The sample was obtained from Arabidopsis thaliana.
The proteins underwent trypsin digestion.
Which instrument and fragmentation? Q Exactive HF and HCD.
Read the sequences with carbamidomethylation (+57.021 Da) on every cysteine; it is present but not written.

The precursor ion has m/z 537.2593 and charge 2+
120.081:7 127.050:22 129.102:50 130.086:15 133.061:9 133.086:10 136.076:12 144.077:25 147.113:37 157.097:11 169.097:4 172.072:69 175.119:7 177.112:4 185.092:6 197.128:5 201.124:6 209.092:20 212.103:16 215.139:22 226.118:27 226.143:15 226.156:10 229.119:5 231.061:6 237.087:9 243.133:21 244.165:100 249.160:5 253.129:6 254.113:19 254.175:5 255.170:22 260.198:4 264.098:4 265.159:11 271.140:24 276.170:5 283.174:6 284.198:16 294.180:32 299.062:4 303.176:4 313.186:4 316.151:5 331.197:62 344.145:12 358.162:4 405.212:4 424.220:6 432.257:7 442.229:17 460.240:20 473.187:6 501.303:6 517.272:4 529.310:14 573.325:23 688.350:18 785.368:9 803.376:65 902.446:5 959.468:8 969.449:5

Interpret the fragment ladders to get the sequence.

Precursor: m/z 537.2593; charge: 2+; neutral mass: 1072.504 Da.

y ladder as read from the C-terminus, with water plus a proton (19.018) as the base:
y1 147.113: +128.095 = K
y2 244.165: +97.052 = P
y3 331.197: +87.032 = S
y4 460.240: +129.043 = E
y5 573.325: +113.085 = L/I
y6 688.350: +115.025 = D
y7 803.376: +115.026 = D
y8 902.446: +99.070 = V
y9 959.468: +57.022 = G
Between the last y ion and the whole peptide (MH+): 114.04 = N

b series read N-terminus first; origin at a proton (1.007):
b2 172.072: +171.065 = a gap that fits G + N (order open)
b3 271.140: +99.068 = V

Answer: the peptide is NGVDDIESPK, with calculated mass 1072.504 Da. The masses do not tell L from I, so that choice is not read from the ladders.

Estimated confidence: firm
Ions assigned:
129.10 → y1-H2O+
130.09 → y1-NH3+
144.08 → a2+
147.11 → y1+
157.10 → int(GV)
172.07 → b2+
185.09 → int(SP)
201.12 → int(DI-CO)
215.14 → int(IE-CO)
226.16 → y2-H2O+
229.12 → int(DI)
231.06 → int(DD)
243.13 → int(IE)
244.17 → y2+
253.13 → b3-H2O+
254.11 → b3-NH3+
271.14 → b3+
313.19 → y3-H2O+
331.20 → y3+
344.15 → int(DDI)
358.16 → int(DIE)
442.23 → y4-H2O+
460.24 → y4+
473.19 → int(DDIE)
573.33 → y5+
688.35 → y6+
785.37 → y7-H2O+
803.38 → y7+
902.45 → y8+
959.47 → y9+